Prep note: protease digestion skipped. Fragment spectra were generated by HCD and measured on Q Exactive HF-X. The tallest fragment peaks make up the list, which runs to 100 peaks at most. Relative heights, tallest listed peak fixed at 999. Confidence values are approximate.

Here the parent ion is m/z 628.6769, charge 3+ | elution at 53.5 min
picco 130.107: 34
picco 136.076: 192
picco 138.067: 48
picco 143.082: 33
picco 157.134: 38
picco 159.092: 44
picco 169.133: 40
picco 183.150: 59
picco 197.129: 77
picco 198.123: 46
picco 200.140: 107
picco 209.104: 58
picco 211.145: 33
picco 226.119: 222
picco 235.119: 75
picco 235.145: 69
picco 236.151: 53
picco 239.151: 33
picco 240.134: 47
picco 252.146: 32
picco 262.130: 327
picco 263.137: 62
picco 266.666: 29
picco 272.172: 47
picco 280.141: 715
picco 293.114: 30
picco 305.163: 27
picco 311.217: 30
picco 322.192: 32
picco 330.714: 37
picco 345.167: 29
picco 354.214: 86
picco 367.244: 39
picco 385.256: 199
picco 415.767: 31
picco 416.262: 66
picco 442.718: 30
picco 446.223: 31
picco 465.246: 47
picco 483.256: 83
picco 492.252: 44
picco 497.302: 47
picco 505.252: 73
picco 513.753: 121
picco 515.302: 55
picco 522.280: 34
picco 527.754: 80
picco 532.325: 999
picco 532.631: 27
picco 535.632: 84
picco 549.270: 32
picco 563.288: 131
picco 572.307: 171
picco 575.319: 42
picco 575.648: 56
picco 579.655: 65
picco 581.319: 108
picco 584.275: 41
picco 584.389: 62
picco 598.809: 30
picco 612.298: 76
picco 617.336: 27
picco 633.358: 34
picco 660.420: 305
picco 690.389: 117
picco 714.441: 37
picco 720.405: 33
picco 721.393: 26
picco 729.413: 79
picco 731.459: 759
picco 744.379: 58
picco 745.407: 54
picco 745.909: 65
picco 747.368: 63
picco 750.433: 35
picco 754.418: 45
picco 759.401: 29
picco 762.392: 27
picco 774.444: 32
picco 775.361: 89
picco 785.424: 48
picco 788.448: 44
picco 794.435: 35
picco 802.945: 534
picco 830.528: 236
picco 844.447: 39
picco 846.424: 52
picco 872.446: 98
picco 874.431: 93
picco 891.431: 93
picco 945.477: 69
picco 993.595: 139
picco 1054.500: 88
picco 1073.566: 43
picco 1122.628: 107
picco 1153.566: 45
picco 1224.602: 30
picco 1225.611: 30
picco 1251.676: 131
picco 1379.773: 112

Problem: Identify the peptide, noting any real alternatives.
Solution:
  AAHPQKEEYVAKPLRF	99%

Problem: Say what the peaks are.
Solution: y4+ at 532.325 | y6+ at 731.459 | b3+ at 280.141 | y13++ at 802.945 | b3-H2O+ at 262.130 | y5+ at 660.420 | y7+ at 830.528 | int PQ at 226.119 | immonium Y at 136.076 | y8+ at 993.595 | y10+ at 1251.676 | y11++ at 690.389 | y11+ at 1379.773 | y14+++ at 581.319 | int AK at 200.140 | y9+ at 1122.628 | b8+ at 891.431 | int PQKEEY at 775.361 | b9+ at 1054.500 | int PQK at 354.214 | y13+++ at 535.632 | int PQKE at 483.256 | b9++ at 527.754 | int PQKEE at 612.298 | int HP at 235.119 | b5+ at 505.252 | y12-NH3++ at 745.909 | int PL-CO at 183.150 | b7-H2O+ at 744.379 | int AH at 209.104 | y4-NH3+ at 515.302 | y12-H2O++ at 745.407 | y8++ at 497.302 | int PQ-CO at 198.123 | y12++ at 754.418 | b10+ at 1153.566 | int PLR at 367.244 | y5++ at 330.714 | y13-NH3++ at 794.435 | int PL at 211.145 | b2+ at 143.082 | a3+ at 252.146 | y2+ at 322.192 | y7++ at 415.767 | b8++ at 446.223 | int EY at 293.114 | b11+ iso1 at 1225.611 | b11+ at 1224.602 | y4++ at 266.666 | b7+ at 762.392 | y2-NH3+ at 305.163 | y10-H2O++ at 617.336